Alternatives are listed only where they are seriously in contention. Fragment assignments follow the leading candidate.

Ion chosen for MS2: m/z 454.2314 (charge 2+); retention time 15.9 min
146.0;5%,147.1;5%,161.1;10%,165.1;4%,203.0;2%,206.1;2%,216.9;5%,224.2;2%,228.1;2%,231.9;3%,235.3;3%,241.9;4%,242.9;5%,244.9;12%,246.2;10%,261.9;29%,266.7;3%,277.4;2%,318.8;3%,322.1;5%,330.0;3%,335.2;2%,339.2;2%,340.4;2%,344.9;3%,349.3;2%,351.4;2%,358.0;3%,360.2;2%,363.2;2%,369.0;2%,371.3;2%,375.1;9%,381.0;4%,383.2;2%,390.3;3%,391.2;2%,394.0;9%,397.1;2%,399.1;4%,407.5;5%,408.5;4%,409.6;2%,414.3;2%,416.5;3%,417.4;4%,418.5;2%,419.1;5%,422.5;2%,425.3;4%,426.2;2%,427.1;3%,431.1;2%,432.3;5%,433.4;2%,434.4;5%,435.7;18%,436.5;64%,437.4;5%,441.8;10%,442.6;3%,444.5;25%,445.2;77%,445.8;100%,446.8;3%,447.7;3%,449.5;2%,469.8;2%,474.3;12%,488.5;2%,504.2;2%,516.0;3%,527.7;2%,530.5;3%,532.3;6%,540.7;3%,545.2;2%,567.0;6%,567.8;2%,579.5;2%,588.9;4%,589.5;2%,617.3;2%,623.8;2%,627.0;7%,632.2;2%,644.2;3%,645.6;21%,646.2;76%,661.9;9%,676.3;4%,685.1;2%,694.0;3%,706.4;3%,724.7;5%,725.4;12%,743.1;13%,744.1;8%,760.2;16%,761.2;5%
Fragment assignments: y1 (147.1), b2-NH3 (244.9), b2 (261.9), y3 (375.1), precursor-H2O++ (445.2), y4 (474.3), b6-H2O (644.2), y6 (646.2), b7-H2O or y7-NH3 (743.1), y7 (760.2)
First choice: FNGDVEVK (confidence 99%)
Modified residues: none | Molecular formula: C40H62N10O14 | Calculated mass: 906.4447 Da | Mass error: +3.9 ppm | Intensity explained: 32% | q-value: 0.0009 | Protein: Glyceraldehyde-3-phosphate dehydrogenase (C8U37_105161, A0A2T5IN64) | Taxon: Trichococcus patagoniensis | Observed mass: 906.448 Da

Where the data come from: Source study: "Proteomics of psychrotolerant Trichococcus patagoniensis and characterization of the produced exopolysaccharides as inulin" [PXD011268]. Taxon: Trichococcus patagoniensis. Sample conditions: strain: DSM 18806T; material: cells; treatment: growth at 30 °C; extract: French press lysate, in-gel tryptic digest; fraction: gel slice d. Enzymatic digestion was performed using trypsin. Peptides were fragmented with CID and the spectra were recorded on LTQ Orbitrap. Fragments were measured at unit resolution, so match them within 0.5 m/z.